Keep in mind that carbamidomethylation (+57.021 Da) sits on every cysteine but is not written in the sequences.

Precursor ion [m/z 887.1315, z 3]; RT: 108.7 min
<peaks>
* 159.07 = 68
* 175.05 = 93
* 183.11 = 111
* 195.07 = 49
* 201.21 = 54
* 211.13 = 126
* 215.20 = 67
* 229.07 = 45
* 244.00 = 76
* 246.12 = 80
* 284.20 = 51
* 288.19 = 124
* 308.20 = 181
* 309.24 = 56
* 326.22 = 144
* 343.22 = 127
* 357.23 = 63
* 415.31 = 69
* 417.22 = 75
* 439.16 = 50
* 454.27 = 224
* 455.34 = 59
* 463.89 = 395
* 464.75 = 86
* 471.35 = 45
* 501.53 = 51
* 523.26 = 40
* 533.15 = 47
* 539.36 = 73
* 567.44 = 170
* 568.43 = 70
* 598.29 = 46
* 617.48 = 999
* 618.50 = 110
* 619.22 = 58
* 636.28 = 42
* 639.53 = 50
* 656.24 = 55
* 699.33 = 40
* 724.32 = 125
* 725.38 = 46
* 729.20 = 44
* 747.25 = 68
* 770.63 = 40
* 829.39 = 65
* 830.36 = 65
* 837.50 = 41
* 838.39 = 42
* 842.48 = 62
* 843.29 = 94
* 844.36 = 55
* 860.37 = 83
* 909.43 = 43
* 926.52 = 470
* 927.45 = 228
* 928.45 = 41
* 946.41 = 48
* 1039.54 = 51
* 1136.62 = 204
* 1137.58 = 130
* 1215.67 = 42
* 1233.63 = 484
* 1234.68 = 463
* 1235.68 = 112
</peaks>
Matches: {"MNWTVDIPIDQLPPLPPLSDELR": "secure"}
Modified residues: none
Molecular formula: C121H191N29O36S
Calculated monoisotopic mass: 2658.3727 Da
Error: -0.0 ppm
Intensity explained: 59%
Cleavages seen: 13 of 22
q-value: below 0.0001
Protein: Phospho-2-dehydro-3-deoxyheptonate aldolase AroG (aroG, A0R033)
Organism: Mycolicibacterium smegmatis
Residues whose order the peaks leave open: M1-N2, W3-T4, V5-D6, P8-L12, P17-L18, S19-D20
Ion assignments:
<peaks>
* 159.07 = 68 <immonium W>
* 175.05 = 93 <y1>
* 183.11 = 111 <?>
* 195.07 = 49 <?>
* 201.21 = 54 <?>
* 211.13 = 126 <?>
* 215.20 = 67 <?>
* 229.07 = 45 <b2-NH3>
* 244.00 = 76 <?>
* 246.12 = 80 <b2>
* 284.20 = 51 <?>
* 288.19 = 124 <y2>
* 308.20 = 181 <?>
* 309.24 = 56 <?>
* 326.22 = 144 <?>
* 343.22 = 127 <?>
* 357.23 = 63 <?>
* 415.31 = 69 <?>
* 417.22 = 75 <y3>
* 439.16 = 50 <?>
* 454.27 = 224 <?>
* 455.34 = 59 <?>
* 463.89 = 395 <y8(2+)>
* 464.75 = 86 <?>
* 471.35 = 45 <?>
* 501.53 = 51 <?>
* 523.26 = 40 <?>
* 533.15 = 47 <b4>
* 539.36 = 73 <?>
* 567.44 = 170 <?>
* 568.43 = 70 <?>
* 598.29 = 46 <?>
* 617.48 = 999 <y11(2+)>
* 618.50 = 110 <?>
* 619.22 = 58 <y5>
* 636.28 = 42 <?>
* 639.53 = 50 <?>
* 656.24 = 55 <?>
* 699.33 = 40 <?>
* 724.32 = 125 <?>
* 725.38 = 46 <?>
* 729.20 = 44 <?>
* 747.25 = 68 <b6>
* 770.63 = 40 <?>
* 829.39 = 65 <y7>
* 830.36 = 65 <?>
* 837.50 = 41 <?>
* 838.39 = 42 <?>
* 842.48 = 62 <?>
* 843.29 = 94 <b7-NH3 or y15-H2O(2+)>
* 844.36 = 55 <?>
* 860.37 = 83 <b7>
* 909.43 = 43 <y8-NH3>
* 926.52 = 470 <y8>
* 927.45 = 228 <y8 13C>
* 928.45 = 41 <?>
* 946.41 = 48 <?>
* 1039.54 = 51 <y9>
* 1136.62 = 204 <y10>
* 1137.58 = 130 <y10 13C>
* 1215.67 = 42 <y11-H2O>
* 1233.63 = 484 <y11>
* 1234.68 = 463 <y11 13C>
* 1235.68 = 112 <?>
</peaks>

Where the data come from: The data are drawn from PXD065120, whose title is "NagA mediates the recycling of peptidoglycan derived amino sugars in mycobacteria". The sample material stems from Mycolicibacterium smegmatis. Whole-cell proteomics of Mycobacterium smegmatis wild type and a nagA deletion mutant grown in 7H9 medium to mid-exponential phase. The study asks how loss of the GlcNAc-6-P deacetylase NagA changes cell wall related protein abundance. Experimental condition: material: whole cells; medium: Middlebrook 7H9; time: mid-exponential phase (OD600 0.8); genotype: nagA deletion mutant. The digestion used trypsin. MS used: Orbitrap Fusion. The fragment scans are low resolution (about ±0.5 m/z).